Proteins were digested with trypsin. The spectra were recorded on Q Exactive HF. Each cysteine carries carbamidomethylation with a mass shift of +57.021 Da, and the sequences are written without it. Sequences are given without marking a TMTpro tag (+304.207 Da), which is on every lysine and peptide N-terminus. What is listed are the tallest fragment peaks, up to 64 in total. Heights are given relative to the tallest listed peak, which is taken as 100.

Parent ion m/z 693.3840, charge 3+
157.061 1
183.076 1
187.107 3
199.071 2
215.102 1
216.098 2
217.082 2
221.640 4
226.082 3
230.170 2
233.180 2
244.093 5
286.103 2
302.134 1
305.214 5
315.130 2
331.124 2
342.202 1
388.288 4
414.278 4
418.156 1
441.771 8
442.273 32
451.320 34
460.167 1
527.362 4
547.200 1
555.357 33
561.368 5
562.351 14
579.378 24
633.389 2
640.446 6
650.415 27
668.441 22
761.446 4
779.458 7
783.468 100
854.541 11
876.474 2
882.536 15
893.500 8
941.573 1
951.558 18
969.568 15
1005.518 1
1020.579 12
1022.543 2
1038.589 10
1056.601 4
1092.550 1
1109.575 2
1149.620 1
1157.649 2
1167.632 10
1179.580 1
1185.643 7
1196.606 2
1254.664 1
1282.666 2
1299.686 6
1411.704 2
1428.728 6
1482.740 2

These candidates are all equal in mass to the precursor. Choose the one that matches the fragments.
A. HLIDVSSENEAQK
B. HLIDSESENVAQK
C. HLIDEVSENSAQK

HLIDVSSENEAQK, listed as A. How many b and y ions does each candidate match? 20 for A, 9 for B and 9 for C.

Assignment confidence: 0.99
Annotation: y_1+ at 451.320, y_2+ at 579.378, y_3+ at 650.415, y_4+ at 779.458, y_5+ at 893.500, y_6+ at 1022.543, y_7+ at 1109.575, y_8+ at 1196.606, b_1+ at 442.273, b_1++ at 221.640, b_2+ at 555.357, b_3+ at 668.441, b_4+ at 783.468, b_5+ at 882.536, b_5++ at 441.771, b_6+ at 969.568, b_7+ at 1056.601, b_8+ at 1185.643, b_9+ at 1299.686, b_10+ at 1428.728, y_2-H2O+ at 561.368, y_2-NH3+ at 562.351, y_3-NH3+ at 633.389, y_4-H2O+ at 761.446, y_5-NH3+ at 876.474, y_6-NH3+ at 1005.518, y_7-NH3+ at 1092.550, y_8-NH3+ at 1179.580, b_6-H2O+ at 951.558, b_7-H2O+ at 1038.589, b_8-H2O+ at 1167.632, b_9-NH3+ at 1282.666, b_10-NH3+ at 1411.704, b_11-NH3+ at 1482.740, a_1+ at 414.278, a_2+ at 527.362, a_3+ at 640.446, a_5+ at 854.541, a_6+ at 941.573, a_8+ at 1157.649, int(VS) at 187.107, int(SE-H2O) at 199.071, int(DV) at 215.102, int(EN-CO) at 216.098, int(SE) at 217.082, int(EN-H2O) at 226.082, int(EN) at 244.093, int(DVS) at 302.134, int(NEA) at 315.130, int(SEN) at 331.124, int(LID) at 342.202, int(SSEN) at 418.156, int(SENE) at 460.167, whole tag at 305.214